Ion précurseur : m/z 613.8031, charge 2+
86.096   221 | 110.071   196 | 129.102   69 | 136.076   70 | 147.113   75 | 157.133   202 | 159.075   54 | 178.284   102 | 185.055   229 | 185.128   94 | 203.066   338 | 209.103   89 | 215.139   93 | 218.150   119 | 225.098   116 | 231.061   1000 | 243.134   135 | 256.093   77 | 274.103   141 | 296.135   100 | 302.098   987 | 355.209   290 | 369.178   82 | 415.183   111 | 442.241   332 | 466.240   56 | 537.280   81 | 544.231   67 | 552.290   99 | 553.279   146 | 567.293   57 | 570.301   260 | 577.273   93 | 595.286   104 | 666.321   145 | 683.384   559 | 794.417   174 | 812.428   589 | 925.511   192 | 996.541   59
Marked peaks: 147.11 [y1 +K], 218.15 [y2 +A], 355.21 [y3 +H], 442.24 [y4 +S], 570.30 [y5 +Q], 683.38 [y6 +L], 812.43 [y7 +E], 925.51 [y8 +L], 996.54 [y9 +A], 231.06 [b2 +DD], 302.10 [b3 +A], 415.18 [b4 +L], 544.23 [b5 +E], 129.10 [y1-H2O], 552.29 [y5-H2O], 553.28 [y5-NH3], 794.42 [y7-H2O], 203.07 [a2], 274.10 [a3], 157.13 [internal AL-CO], 185.13 [internal AL], 209.10 [internal HA], 215.14 [internal LE-CO], 225.10 [internal SH], 243.13 [internal LE], 296.14 [internal SHA], 466.24 [internal LQSH], 86.10 [immonium L/I], 110.07 [immonium H]
Assignment: DDALELQSHAK [0.99]
PTMs: none; Calculated monoisotopic mass: 1225.5939 Da; Error: -1.8 ppm; Matched intensity: 86%; Bonds covered: 9 of 10; Protein match: A-kinase anchor protein 12 (AKAP12, Q02952); Species: Homo sapiens; Neutral mass: 1225.592 Da; Order taken from the database: none

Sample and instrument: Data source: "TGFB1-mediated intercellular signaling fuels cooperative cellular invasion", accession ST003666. Taxon: Homo sapiens. Experimental condition: material: conditioned medium; strain: leader subpopulation. The digestion used trypsin. Peptides were fragmented with HCD and the spectra were recorded on Thermo Orbitrap Fusion Lumos Tribrid.